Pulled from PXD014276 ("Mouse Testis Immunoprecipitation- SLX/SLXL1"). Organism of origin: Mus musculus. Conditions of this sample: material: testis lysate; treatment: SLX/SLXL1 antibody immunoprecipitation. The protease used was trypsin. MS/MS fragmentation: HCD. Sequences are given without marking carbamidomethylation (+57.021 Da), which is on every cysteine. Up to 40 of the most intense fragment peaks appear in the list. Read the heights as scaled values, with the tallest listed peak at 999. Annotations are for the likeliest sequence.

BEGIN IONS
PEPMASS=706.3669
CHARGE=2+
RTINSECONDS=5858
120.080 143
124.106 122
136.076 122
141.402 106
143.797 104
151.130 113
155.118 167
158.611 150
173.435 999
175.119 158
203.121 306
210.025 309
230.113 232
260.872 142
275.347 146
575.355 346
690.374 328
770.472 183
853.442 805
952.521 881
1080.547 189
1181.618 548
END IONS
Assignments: 175.119 is y1 +R, 575.355 is y5, 690.374 is y6 +D, 853.442 is y7 +Y, 952.521 is y8 +V, 1080.547 is y9 +Q, 1181.618 is y10 +T, 203.121 is a2, 230.113 is TQ internal, 136.076 is immonium Y
Best match: VMTQVYDLSISR, confident, 99%
Mods: none | Elemental formula: C61H102N16O20S | Precursor error: +1.1 ppm | Bonds covered: 7 of 11 | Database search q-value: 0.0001 | From protein: PAS domain containing repressor 1 (Pasd1, J9JI72) | Precursor neutral mass: 1410.719 Da